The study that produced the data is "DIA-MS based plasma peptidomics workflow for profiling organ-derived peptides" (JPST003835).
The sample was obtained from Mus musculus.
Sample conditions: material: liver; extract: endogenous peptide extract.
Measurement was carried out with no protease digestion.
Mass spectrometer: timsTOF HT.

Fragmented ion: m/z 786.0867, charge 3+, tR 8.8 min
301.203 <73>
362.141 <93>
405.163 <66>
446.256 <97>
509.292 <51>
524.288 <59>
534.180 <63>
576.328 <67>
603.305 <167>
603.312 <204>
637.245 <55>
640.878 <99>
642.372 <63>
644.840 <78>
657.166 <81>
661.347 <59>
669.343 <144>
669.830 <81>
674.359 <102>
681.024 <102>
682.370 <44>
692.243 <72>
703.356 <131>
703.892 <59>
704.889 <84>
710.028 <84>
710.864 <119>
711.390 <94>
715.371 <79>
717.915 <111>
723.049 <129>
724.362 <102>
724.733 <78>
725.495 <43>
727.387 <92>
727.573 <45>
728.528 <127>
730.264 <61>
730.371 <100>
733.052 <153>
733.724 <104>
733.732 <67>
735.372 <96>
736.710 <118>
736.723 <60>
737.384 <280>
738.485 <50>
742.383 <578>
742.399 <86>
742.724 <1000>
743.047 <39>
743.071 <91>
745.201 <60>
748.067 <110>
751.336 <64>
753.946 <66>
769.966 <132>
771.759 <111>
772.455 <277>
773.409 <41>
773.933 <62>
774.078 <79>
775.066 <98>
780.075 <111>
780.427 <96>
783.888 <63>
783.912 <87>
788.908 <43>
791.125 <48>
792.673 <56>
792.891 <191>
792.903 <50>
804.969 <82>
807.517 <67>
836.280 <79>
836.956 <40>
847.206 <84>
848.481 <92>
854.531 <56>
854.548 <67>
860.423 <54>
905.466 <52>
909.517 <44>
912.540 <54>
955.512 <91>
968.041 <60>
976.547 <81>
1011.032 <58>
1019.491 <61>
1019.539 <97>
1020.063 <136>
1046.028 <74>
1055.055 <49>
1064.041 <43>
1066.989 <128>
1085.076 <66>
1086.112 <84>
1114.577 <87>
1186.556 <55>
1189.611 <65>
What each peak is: b4 at 405.163, y4 at 446.256, y10(2+) at 576.328, b11(2+) at 603.305, y12(2+) at 704.889, b13-H2O(2+) at 715.371, b13(2+) at 724.362, y7 at 772.455, precursor-H2O(3+) at 780.075, b14-H2O(2+) at 783.888, b14(2+) at 792.891, b16(2+) at 905.466, y8 at 909.517, y17-NH3(2+) at 968.041, y17(2+) at 976.547, b18-H2O(2+) at 1011.032, y18(2+) at 1020.063
Likeliest peptide: STESEKSAKEKELHPKTQSVL
Reliability: high
Alternative assignments: none found
Chemical formula: C100H170N28O37
Matched intensity: 17%
Backbone bonds with an ion: 8 of 20
Neutral mass: 2355.238 Da